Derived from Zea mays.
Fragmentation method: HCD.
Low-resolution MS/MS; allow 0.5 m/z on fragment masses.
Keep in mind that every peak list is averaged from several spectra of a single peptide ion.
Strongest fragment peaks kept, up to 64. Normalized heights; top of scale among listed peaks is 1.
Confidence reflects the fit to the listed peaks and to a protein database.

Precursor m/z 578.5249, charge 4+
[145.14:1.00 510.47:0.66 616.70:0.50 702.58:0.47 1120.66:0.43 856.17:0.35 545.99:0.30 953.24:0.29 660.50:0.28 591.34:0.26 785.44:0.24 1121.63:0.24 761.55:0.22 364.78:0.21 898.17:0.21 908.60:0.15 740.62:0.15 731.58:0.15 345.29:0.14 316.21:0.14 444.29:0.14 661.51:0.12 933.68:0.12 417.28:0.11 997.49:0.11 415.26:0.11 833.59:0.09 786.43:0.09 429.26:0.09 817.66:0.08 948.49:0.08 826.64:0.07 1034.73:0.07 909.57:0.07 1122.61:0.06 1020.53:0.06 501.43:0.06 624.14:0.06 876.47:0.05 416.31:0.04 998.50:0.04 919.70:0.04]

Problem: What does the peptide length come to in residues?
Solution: Peptide length = 20 residues.

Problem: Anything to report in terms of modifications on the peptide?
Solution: No reportable modification.

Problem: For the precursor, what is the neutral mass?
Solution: Multiplying (m/z − 1.00728) by 4 gives a neutral mass of 2310.070 Da.

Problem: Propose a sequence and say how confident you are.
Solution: TAAYGHFGRDDPDFTWEVVK, confident, 99%

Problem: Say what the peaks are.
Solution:
y3+	345.29
y5+	660.50
y6+	761.55
y7+	908.60
y9+	1120.66
y14++	856.17
y15+++	616.70
y16++	953.24
y17++	1034.73
b13++	702.58
b15++	826.64
b16++	919.70
b15-H2O++	817.66
a2+	145.14
y5+ 13C	661.51
y7+ 13C	909.57
y9+ 13C	1121.63

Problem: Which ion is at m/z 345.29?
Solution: You are looking at y3+ at m/z 345.29, which corresponds to the last 3 residues (VVK), charge 1+.

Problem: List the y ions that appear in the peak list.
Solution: y3, y5, y6, y7, y9, y14, y15, y16 and y17.